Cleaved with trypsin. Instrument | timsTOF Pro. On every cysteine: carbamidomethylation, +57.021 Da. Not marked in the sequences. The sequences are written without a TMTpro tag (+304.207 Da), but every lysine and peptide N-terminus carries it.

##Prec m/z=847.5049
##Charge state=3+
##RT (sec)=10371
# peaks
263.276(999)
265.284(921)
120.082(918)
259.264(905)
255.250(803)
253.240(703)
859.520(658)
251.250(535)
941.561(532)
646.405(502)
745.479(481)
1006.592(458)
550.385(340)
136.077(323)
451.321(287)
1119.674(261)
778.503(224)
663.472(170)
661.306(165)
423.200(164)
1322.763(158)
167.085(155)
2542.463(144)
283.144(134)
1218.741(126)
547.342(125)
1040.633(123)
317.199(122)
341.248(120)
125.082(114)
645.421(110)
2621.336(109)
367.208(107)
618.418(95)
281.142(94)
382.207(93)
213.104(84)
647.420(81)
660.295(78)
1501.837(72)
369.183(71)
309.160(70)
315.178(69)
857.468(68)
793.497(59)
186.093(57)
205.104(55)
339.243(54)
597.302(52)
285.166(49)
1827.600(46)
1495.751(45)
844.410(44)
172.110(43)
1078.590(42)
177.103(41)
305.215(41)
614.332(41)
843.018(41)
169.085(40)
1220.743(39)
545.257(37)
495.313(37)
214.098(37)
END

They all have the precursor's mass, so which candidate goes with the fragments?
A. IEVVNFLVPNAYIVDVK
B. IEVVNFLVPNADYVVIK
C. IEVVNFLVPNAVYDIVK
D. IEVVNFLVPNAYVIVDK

IEVVNFLVPNAVYDIVK (C). b and y ions matched: 11 for A, 11 for B, 14 for C and 11 for D.

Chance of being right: 99%
Fragment matches: 451.321 (y1 +K), 550.385 (y2 +V), 663.472 (y3 +I), 778.503 (y4 +D), 941.561 (y5 +Y), 1040.633 (y6 +V), 1322.763 (y9 +PNA), 547.342 (b2 +IE), 646.405 (b3 +V), 745.479 (b4 +V), 859.520 (b5 +N), 1006.592 (b6 +F), 1119.674 (b7 +L), 1218.741 (b8 +V), 618.418 (a3), 382.207 (int(VPNA)), 660.295 (int(PNAVYD)), 120.082 (Imm-F), 136.077 (Imm-Y), 305.215 (intact tag)